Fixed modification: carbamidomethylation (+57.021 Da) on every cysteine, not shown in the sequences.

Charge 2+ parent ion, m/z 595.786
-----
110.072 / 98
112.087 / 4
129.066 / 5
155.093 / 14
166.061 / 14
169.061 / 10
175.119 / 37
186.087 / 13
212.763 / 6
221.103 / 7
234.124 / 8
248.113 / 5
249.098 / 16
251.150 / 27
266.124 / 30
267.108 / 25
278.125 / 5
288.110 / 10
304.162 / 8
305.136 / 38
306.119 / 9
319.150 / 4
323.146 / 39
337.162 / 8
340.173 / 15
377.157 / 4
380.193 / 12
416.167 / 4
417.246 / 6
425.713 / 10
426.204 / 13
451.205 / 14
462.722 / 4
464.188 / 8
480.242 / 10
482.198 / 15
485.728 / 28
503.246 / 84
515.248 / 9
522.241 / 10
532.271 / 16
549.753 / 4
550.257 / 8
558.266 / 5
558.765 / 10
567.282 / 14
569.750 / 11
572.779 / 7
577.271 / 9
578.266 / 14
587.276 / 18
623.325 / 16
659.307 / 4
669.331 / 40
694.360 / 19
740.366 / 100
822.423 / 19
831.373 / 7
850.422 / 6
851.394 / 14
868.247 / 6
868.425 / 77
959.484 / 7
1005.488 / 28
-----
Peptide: GQHQAHS[+27.9949]LER 0.90
Modified residues: formylation on S7
Calculated mass: 1189.5588 Da
Matched intensity: 67%
Bond coverage: 9 of 9
Protein: Myelin proteolipid protein (Plp1, P60202)
Organism: Mus musculus
Fragment matches:
mz,ion
110.072,imm(H)
112.087,imm(R-NH3)
169.061,b2-NH3
175.119,y1
186.087,b2
266.124,QH internal
304.162,y2
305.136,b3-H2O
306.119,b3-NH3
323.146,b3
337.162,HQA internal
417.246,y3
425.713,y7-H2O²⁺
426.204,y7-NH3²⁺
451.205,b4
503.246,y8²⁺
515.248,y4-NH3
522.241,b5
532.271,y4
558.266,y9-H2O²⁺
558.765,y9-NH3²⁺
567.282,y9²⁺
587.276,precursor-NH3²⁺
659.307,b6
669.331,y5
740.366,y6
850.422,y7-H2O
851.394,y7-NH3
868.425,y7
1005.488,y8

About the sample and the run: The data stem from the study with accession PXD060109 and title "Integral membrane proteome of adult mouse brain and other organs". The sample was obtained from Mus musculus. Experimental condition: genotype: wild type; material: forebrain; extract: integral membrane fraction (carbonate-extracted); time: adult. Protease: trypsin.